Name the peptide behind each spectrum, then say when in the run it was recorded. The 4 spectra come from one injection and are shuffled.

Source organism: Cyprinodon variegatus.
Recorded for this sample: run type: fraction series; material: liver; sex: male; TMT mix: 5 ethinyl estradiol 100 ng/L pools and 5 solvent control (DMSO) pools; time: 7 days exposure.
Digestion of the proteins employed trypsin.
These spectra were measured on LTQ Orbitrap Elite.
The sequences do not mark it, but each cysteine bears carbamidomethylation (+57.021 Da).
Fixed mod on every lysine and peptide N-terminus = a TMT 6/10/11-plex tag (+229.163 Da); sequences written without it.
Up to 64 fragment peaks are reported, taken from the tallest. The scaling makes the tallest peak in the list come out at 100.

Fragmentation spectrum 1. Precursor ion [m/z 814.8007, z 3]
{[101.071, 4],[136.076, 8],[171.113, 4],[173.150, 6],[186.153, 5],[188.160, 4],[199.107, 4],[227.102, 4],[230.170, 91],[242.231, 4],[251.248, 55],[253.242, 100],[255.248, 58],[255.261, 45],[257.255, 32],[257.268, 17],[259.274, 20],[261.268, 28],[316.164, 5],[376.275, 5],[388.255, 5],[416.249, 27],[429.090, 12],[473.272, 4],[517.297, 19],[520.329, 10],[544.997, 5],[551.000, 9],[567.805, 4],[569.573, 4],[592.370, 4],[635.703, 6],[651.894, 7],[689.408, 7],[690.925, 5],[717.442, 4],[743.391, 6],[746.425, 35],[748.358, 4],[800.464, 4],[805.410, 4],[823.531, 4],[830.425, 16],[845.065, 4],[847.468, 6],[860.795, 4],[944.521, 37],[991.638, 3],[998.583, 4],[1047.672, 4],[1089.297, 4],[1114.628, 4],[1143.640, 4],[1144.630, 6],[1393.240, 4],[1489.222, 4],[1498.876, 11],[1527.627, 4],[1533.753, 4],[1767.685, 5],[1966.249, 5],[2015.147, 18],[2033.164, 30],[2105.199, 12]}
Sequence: WTPESPTIKPTPEGSK
Certainty: 99%
Explained peaks: intact tag at 230.170 | y7 at 944.521 | y5 at 746.425 | b1 at 416.249 | b2 at 517.297 | b5 at 830.425 | b9 at 1498.876 | y3 at 520.329 | y6 at 847.468 | b4 at 743.391 | a1 at 388.255 | y1 at 376.275
Elution time: 101.5 minutes

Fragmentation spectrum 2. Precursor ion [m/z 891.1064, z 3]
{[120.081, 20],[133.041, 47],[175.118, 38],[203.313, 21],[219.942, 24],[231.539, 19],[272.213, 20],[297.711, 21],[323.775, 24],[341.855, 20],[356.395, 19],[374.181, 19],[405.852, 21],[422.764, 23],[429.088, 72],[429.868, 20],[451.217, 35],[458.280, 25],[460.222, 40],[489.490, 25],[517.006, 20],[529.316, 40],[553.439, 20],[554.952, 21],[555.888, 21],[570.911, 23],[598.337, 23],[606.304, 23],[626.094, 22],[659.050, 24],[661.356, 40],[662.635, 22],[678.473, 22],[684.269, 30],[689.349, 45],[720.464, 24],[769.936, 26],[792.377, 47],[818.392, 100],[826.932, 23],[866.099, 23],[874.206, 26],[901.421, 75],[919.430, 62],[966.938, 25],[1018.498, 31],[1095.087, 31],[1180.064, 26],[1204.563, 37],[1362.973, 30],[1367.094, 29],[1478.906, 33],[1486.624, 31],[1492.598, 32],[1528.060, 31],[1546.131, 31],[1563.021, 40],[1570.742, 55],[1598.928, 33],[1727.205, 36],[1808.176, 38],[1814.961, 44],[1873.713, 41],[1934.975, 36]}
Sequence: VEACETVADTLFNTVWTLGCR
Certainty: 99%
Explained peaks: b5 at 818.392 | b6-18 at 901.421 | b6 at 919.430 | immonium C(cam) at 133.041 | y6 at 792.377 | b4 at 689.349 | a4 at 661.356 | b3 at 529.316 | y1 at 175.118 | b9 at 1204.563 | b7 at 1018.498 | b2 at 458.280 | y5 at 606.304 | immonium F at 120.081
Elution time: 210.2 minutes

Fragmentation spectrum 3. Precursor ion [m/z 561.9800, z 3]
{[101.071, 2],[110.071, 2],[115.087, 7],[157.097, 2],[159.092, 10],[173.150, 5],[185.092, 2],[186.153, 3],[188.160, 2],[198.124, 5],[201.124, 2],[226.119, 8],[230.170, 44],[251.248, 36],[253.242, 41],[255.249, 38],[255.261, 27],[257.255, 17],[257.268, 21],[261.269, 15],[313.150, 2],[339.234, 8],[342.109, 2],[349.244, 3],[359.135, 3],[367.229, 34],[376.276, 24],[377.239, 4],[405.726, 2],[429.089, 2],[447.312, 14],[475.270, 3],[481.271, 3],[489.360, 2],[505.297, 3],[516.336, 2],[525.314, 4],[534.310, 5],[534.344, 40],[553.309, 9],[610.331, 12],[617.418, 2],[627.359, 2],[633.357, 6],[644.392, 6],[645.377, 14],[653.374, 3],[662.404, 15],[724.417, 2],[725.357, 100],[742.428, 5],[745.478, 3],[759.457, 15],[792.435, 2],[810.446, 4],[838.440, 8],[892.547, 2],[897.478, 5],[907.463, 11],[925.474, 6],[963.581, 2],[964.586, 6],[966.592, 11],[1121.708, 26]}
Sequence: HWGDLSPQSAK
Certainty: 99%
Explained peaks: b4 at 725.357 | intact tag at 230.170 | y3 at 534.344 | b1 at 367.229 | y1 at 376.276 | y4 at 662.404 | y5 at 759.457 | y2 at 447.312 | y4-17 at 645.377 | b3 at 610.331 | b6-18 at 907.463 | immonium W at 159.092 | b2 at 553.309 | b5 at 838.440 | a1 at 339.234 | int PQ at 226.119 | b6 at 925.474 | y4-18 at 644.392 | int PQ-28 at 198.124 | y5-17 at 742.428 | a6 at 897.478 | a2 at 525.314 | a5 at 810.446 | int WGD at 359.135 | immonium Q at 101.071 | y3-18 at 516.336 | int SP at 185.092 | int LS at 201.124 | immonium H at 110.071 | int SP-28 at 157.097 | int SPQ at 313.150
Elution time: 83.9 minutes

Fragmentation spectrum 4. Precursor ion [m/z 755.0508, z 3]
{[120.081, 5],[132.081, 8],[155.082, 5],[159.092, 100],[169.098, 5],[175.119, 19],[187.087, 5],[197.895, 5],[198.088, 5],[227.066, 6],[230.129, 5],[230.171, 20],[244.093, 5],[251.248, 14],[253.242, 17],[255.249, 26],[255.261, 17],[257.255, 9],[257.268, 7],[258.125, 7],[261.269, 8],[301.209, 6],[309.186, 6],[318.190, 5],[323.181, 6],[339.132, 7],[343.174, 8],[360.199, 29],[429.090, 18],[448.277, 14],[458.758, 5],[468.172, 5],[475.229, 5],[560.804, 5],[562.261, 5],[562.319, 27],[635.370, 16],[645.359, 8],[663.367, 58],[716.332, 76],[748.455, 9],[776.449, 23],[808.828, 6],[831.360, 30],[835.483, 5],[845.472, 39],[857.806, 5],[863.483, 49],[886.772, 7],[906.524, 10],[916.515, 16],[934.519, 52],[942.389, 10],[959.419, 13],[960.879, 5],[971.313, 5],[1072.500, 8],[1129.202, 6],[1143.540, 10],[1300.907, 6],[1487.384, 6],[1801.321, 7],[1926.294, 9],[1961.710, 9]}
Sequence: AFNTLSAWALQN(deam)GPSDANR
Certainty: 99%
Explained peaks: immonium W at 159.092 | y7 at 716.332 | b4 at 663.367 | b7 at 934.519 | b6 at 863.483 | b6-18 at 845.472 | y8 at 831.360 | y3 at 360.199 | b3 at 562.319 | b5 at 776.449 | intact tag at 230.171 | y1 at 175.119 | b7-18 at 916.515 | a4 at 635.370 | b2 at 448.277 | y9 at 959.419 | y11 at 1143.540 | a7 at 906.524 | y9-17 at 942.389 | a5 at 748.455 | y10 at 1072.500 | b4-18 at 645.359 | y3-17 at 343.174 | int AW at 258.125 | b1 at 301.209 | immonium F at 120.081 | a6 at 835.483 | int QN(deam) at 244.093 | int AW-28 at 230.129 | y4 at 475.229 | y5 at 562.261 | int GP at 155.082
Elution time: 149.7 minutes